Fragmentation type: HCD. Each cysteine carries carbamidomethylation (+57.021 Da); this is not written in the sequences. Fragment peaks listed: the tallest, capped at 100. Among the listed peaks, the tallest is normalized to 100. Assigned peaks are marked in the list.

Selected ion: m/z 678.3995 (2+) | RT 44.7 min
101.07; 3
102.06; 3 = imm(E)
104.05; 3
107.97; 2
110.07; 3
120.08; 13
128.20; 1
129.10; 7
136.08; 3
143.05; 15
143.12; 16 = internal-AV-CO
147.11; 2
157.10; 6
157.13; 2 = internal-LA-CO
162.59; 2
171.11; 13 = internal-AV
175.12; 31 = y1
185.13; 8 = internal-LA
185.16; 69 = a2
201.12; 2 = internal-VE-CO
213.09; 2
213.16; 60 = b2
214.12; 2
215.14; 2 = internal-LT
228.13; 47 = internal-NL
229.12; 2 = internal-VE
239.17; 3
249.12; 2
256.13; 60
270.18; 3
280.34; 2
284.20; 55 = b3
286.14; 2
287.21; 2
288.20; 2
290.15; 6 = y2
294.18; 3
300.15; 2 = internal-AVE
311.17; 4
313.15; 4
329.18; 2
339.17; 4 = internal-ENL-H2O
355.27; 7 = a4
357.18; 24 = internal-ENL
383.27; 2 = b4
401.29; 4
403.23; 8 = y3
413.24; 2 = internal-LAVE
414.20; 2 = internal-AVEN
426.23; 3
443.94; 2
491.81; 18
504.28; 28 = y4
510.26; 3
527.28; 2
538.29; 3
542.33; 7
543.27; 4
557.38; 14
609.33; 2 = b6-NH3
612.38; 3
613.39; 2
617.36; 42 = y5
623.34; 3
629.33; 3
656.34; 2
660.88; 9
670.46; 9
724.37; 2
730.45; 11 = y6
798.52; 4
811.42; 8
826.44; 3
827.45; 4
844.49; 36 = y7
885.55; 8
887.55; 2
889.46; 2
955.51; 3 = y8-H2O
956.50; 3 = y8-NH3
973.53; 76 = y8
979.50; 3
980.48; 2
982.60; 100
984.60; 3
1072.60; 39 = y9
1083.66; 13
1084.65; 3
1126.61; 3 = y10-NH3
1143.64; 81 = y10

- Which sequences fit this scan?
  VLAVENLLTLDR
Confidence: 0.99
Competing matches: none close